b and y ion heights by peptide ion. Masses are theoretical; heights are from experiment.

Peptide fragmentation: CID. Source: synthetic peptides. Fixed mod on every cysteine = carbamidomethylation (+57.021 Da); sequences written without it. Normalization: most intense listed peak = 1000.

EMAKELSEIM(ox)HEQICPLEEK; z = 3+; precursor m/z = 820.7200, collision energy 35
1000.969 1000 y16 2+
936.448 586 y15 2+
879.906 503 y14 2+
775.365 477 y6
615.335 461 y5
1093.002 342 b18 2+
1016.508 339 y8
641.808 305 y10 2+
888.450 292 y7
1145.551 279 y9
715.326 246 y11 2+
722.826 244 b12 2+
771.868 224 y12 2+
923.413 207 b15 2+
786.855 206 b13 2+
1157.524 139 b19 2+
843.397 137 b14 2+
658.305 133 b11 2+
1282.610 132 y10
276.155 123 y2
789.381 118 b7
1065.016 116 y17 2+
918.424 107 b8
1028.481 102 b17 2+
1031.508 79 b9
702.349 78 b6
1178.543 74 b10
589.265 73 b5
836.389 70 y13 2+
460.222 48 b4
405.198 46 y3
518.282 31 y4
971.939 30 b16 2+
1429.645 29 y11
395.194 27 b7 2+
516.258 25 b9 2+
573.279 25 y9 2+
261.090 25 b2
388.186 24 y6 2+
332.127 21 b3
1444.645 17 b12
1315.602 16 b11
351.678 16 b6 2+
308.171 13 y5 2+
1685.787 12 b14
1542.729 9 y12
295.136 8 b5 2+
1845.818 4 b15

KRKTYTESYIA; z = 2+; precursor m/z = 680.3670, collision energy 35
635.843 1000 b10 2+
579.301 301 b9 2+
907.500 41 b7
1157.595 22 b9
616.320 14 y10 2+
497.769 14 b8 2+
994.532 11 b8
454.253 10 b7 2+
413.298 7 b3
778.457 6 b6
1075.531 5 y9
366.202 4 y3
1231.632 4 y10
514.346 4 b4
453.234 4 y4
203.139 3 y2
285.203 3 b2
846.388 2 y7
389.732 2 b6 2+
947.436 1 y8

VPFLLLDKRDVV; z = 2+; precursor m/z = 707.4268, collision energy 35
657.893 1000 y11 2+
616.378 741 y5
648.887 578 b11 2+
599.353 359 b10 2+
798.476 339 b7
844.489 323 y7
957.573 269 y8
609.366 221 y10 2+
731.405 216 y6
570.365 135 b5
683.449 114 b6
488.283 109 y4
1070.657 102 y9
1217.725 94 y10
457.281 82 b4
535.832 74 y9 2+
344.197 64 b3
541.840 49 b9 2+
217.155 34 y2
479.290 28 y8 2+
926.571 25 b8
1197.699 22 b10
1314.778 14 y11
1082.672 10 b9
1296.767 3 b11
366.206 2 y6 2+
332.182 1 y3

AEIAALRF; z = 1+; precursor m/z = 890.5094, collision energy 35
690.430 1000 y6
725.430 330 b7
456.245 116 b5
569.329 54 b6
385.208 41 b4
314.171 41 b3
577.346 31 y5
322.187 27 y2
506.309 22 y4
435.271 16 y3
819.472 6 y7

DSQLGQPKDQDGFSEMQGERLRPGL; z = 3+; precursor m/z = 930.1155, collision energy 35
1080.529 1000 y19 2+
788.899 595 y14 2+
1173.069 424 y21 2+
910.441 302 y16 2+
897.526 173 y8
1212.549 122 b11
1229.611 96 y22 2+
967.955 88 y17 2+
846.412 78 y15 2+
1174.035 73 b21 2+
969.464 64 b9
578.816 62 y10 2+
555.361 49 y5
816.860 49 b15 2+
854.437 47 b8
444.209 43 b4
501.230 39 b5
629.289 35 b6
760.388 33 y13 2+
485.235 31 b9 2+
1144.558 28 y20 2+
356.235 27 y6 2+
1300.612 27 b23 2+
331.125 25 b3
1576.790 25 y14
711.462 22 y6
1032.002 21 y18 2+
1097.522 20 b10
1156.625 20 y10
752.339 18 b14 2+
513.296 17 y9 2+
1252.085 17 b22 2+
635.289 17 b12 2+
1117.493 16 b20 2+
726.342 14 b7
882.381 13 b16 2+
1269.571 12 b12
643.338 11 y11 2+
286.176 10 y3
840.505 10 y7
1285.668 9 y11
1372.700 9 y12
442.277 9 y4
946.410 8 b17 2+
1025.585 7 y9
1632.714 6 b15
1329.122 6 b24 2+
1416.639 4 b13
1819.876 3 y16
549.265 2 b10 2+
449.267 2 y8 2+
1503.671 2 b14
278.184 2 y5 2+
1519.769 1 y13

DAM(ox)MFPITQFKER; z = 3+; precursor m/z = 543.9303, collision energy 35
648.842 1000 y10 2+
509.788 783 y8 2+
583.322 753 y9 2+
722.360 451 y11 2+
334.107 260 b3
612.216 161 b5
175.119 140 y1
461.261 124 y7 2+
465.147 116 b4
187.071 53 b2
404.719 51 y6 2+
579.325 44 y4
663.815 33 b11 2+
707.383 33 y5
709.268 33 b6
728.336 30 b12 2+
757.878 26 y12 2+
808.431 21 y6
304.162 19 y2
354.195 15 y5 2+
1018.568 14 y8
432.257 14 y3
921.515 6 y7
923.400 6 b8
290.166 6 y4 2+
822.352 6 b7
1051.459 1 b9
1165.636 1 y9
1198.527 1 b10

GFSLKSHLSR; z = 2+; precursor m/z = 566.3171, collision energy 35
599.326 1000 y5
537.806 523 y9 2+
727.421 458 y6
464.272 434 y8 2+
512.294 316 y4
292.129 160 b3
420.756 147 y7 2+
533.308 138 b5
375.235 103 y3
927.537 103 y8
870.483 90 b8
840.505 88 y7
262.151 80 y2
620.340 79 b6
757.399 77 b7
957.515 70 b9
205.097 65 b2
405.213 64 b4
364.214 64 y6 2+
479.261 51 b9 2+
175.119 41 y1
435.745 23 b8 2+
300.167 10 y5 2+
267.158 5 b5 2+
379.203 4 b7 2+
1074.605 3 y9

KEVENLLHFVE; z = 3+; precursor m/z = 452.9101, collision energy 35
605.335 1000 b10 2+
148.060 83 y1
555.801 62 b9 2+
644.340 59 y5
357.195 51 b6 2+
357.213 51 b3
600.299 44 b5
436.237 23 y7 2+
531.256 14 y4
379.216 13 y6 2+
482.267 12 b8 2+
413.737 12 b7 2+
713.383 9 b6
486.256 9 b4
322.674 8 y5 2+
757.424 8 y6
300.653 7 b5 2+
614.814 7 y10 2+
247.129 6 y2
550.293 4 y9 2+
500.759 4 y8 2+
266.132 2 y4 2+
258.145 2 b2
826.467 1 b7
179.110 1 b3 2+
871.467 1 y7
1099.578 1 y9

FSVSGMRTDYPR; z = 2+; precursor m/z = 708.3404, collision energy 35
981.446 1000 b9
435.235 639 y3
1144.509 68 b10
651.310 37 y5
272.172 26 y2
765.371 23 b7
807.411 20 y6
591.290 20 y10 2+
1241.562 19 b11
541.756 15 y9 2+
498.240 13 y8 2+
634.806 11 y11 2+
938.451 9 y7
550.262 9 y4
621.285 9 b11 2+
609.270 9 b6
421.208 8 b4
1082.505 8 y9
469.729 6 y7 2+
235.108 6 b2
1268.605 5 y11
334.176 5 b3
383.189 5 b7 2+
572.758 4 b10 2+
866.419 4 b8
404.209 3 y6 2+
995.473 3 y8
491.227 2 b9 2+
478.230 2 b5
1181.573 2 y10

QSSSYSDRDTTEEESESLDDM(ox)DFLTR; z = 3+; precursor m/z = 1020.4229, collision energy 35
1228.508 1000 b11
1228.551 1000 y10
913.408 702 y7
1028.435 691 y8
1141.519 490 y9
916.359 429 b16 2+
916.381 429 y15 2+
1073.930 365 b19 2+
959.875 362 b17 2+
536.319 344 y4
1444.626 319 y12
1336.009 293 b23 2+
1152.992 239 y19 2+
1357.550 236 b12
1357.594 236 y11
1262.475 231 b22 2+
389.251 228 y3
798.381 219 y6
1422.585 216 y24 2+
1392.551 214 b24 2+
966.904 176 y16 2+
743.800 164 b13 2+
1443.075 164 b25 2+
651.346 161 y5
787.338 150 y13 2+
679.279 146 b12 2+
679.301 146 y11 2+
1379.069 143 y23 2+
1210.506 134 y20 2+
808.321 125 b14 2+
911.385 92 b8
614.757 88 b11 2+
614.779 88 y10 2+
1702.667 80 b15
1702.711 80 y14
1131.444 74 b20 2+
1204.961 66 b21 2+
1074.942 60 y18 2+
640.257 58 b6
755.284 56 b7
1486.593 48 b13
553.225 47 b5
456.196 44 b8 2+
457.208 33 y7 2+
1573.669 31 y13
1615.635 27 b14
571.263 25 y9 2+
390.162 21 b4
1466.101 17 y25 2+
1026.412 17 b9
1831.710 14 b16
1831.754 14 y15
399.694 11 y6 2+
1932.802 8 y16
326.177 5 y5 2+